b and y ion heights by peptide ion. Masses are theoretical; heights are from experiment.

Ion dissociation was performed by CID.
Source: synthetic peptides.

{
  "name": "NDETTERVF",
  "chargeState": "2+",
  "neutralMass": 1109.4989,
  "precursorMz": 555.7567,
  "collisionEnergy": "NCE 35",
  "peaks": [[166.086, 110, "y1"], [230.077, 250, "b2"], [265.155, 150, "y2"], [359.120, 270, "b3"], [376.701, 20, "y6^2"], [421.256, 210, "y3"], [423.683, 440, "b7^2"], [441.222, 60, "y7^2"], [460.167, 280, "b4"], [473.217, 999, "b8^2"], [498.735, 60, "y8^2"], [550.298, 70, "y4"], [651.346, 490, "y5"], [690.258, 70, "b6"], [752.394, 639, "y6"], [846.359, 440, "b7"], [881.436, 370, "y7"], [945.427, 759, "b8"], [996.463, 30, "y8"]]
}

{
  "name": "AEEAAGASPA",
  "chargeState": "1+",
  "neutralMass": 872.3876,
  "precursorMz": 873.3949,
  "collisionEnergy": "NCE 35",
  "peaks": [[330.130, 10, "b3"], [472.204, 20, "b5"], [473.235, 40, "y6"], [529.225, 30, "b6"], [544.273, 10, "y7"], [600.262, 270, "b7"], [673.315, 10, "y8"], [687.294, 999, "b8"], [784.347, 10, "b9"]]
}

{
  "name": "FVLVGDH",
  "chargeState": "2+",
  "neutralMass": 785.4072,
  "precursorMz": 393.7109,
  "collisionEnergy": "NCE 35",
  "peaks": [[247.144, 490, "b2"], [271.104, 20, "y2"], [328.125, 130, "y3"], [360.228, 120, "b3"], [427.194, 150, "y4"], [459.297, 60, "b4"], [540.278, 999, "y5"], [639.346, 10, "y6"]]
}

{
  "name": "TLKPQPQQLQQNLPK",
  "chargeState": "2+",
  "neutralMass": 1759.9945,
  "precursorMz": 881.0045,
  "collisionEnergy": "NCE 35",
  "peaks": [[343.234, 20, "b3"], [357.250, 20, "y3"], [440.287, 10, "b4"], [471.293, 20, "y4"], [517.803, 40, "b9^2"], [568.345, 140, "b5"], [581.833, 20, "b10^2"], [597.336, 190, "y10^2"], [599.351, 40, "y5"], [665.398, 10, "b6"], [709.891, 569, "y12^2"], [727.410, 60, "y6"], [759.425, 50, "b13^2"], [773.939, 709, "y13^2"], [793.457, 30, "b7"], [807.952, 10, "b14^2"], [840.494, 80, "y7"], [921.515, 30, "b8"], [968.552, 50, "y8"], [1034.599, 40, "b9"], [1096.611, 10, "y9"], [1162.658, 50, "b10"], [1193.664, 659, "y10"], [1290.716, 40, "b11"], [1321.722, 30, "y11"], [1404.759, 40, "b12"], [1418.775, 999, "y12"], [1517.844, 270, "b13"]]
}